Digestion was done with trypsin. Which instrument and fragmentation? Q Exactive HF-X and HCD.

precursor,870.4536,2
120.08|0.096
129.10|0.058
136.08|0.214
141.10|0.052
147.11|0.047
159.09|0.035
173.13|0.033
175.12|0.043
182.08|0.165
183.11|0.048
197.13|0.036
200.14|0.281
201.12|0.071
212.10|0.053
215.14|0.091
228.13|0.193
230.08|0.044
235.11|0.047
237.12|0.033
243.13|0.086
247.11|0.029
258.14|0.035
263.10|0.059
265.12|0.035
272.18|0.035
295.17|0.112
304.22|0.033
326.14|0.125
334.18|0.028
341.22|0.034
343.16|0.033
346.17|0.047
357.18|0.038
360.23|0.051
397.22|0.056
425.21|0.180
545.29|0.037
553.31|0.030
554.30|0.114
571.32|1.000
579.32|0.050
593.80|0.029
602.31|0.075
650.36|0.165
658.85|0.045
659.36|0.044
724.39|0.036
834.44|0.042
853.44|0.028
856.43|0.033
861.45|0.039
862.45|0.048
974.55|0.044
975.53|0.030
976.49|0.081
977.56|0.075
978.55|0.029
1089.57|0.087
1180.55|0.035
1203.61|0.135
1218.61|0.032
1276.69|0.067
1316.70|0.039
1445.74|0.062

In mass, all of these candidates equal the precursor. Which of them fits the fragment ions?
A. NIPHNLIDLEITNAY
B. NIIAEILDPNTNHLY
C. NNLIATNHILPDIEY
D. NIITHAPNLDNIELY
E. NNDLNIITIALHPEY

(D)
Ion types: b and y; matched: 2 for A, 5 for B, 4 for C, 15 for D and 1 for E.

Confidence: 99%
Explained peaks: 136.08 (immonium Y) | 182.08 (y(1)) | 200.14 (a(2)) | 228.13 (b(2)) | 295.17 (y(2)) | 341.22 (b(3)) | 343.16 (NLD internal) | 357.18 (NIE internal) | 545.29 (b(10)(2+)) | 579.32 (b(5)) | 593.80 (b(11)-NH3(2+)) | 602.31 (b(11)(2+)) | 650.36 (b(6)) | 658.85 (b(12)(2+)) | 861.45 (b(8)) | 974.55 (b(9)) | 1089.57 (b(10)) | 1203.61 (b(11)) | 1316.70 (b(12)) | 1445.74 (b(13))